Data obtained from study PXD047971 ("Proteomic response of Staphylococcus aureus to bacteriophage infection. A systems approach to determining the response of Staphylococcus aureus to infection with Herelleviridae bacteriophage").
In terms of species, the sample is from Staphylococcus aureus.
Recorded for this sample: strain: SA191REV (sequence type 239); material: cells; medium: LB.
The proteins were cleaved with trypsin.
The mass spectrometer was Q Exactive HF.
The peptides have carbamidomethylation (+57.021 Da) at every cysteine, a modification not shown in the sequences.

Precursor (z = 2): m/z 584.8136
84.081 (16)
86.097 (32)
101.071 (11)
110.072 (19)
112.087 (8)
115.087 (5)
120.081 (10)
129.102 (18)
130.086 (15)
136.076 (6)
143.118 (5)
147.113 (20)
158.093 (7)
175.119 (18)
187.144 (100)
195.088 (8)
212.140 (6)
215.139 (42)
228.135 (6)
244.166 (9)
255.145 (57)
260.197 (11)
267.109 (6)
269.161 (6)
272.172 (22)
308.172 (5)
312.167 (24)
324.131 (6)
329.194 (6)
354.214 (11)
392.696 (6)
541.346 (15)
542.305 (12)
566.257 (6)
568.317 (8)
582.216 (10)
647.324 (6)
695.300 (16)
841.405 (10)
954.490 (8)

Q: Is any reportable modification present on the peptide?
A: No, nothing to report.

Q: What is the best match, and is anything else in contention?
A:
* TILGHEEEIK 0.99

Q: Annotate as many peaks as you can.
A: 147.113 -> y1, 260.197 -> y2, 647.324 -> y5, 392.696 -> y6(2+), 841.405 -> y7, 954.490 -> y8, 215.139 -> b2, 129.102 -> y1-H2O, 130.086 -> y1-NH3, 187.144 -> a2, 195.088 -> internal GH, 267.109 -> internal HE, 308.172 -> internal LGH, 324.131 -> internal GHE, 84.081 -> imm K-NH3, 86.097 -> imm L/I, 110.072 -> imm H

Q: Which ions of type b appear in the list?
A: b2.

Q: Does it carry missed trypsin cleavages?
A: No site was missed.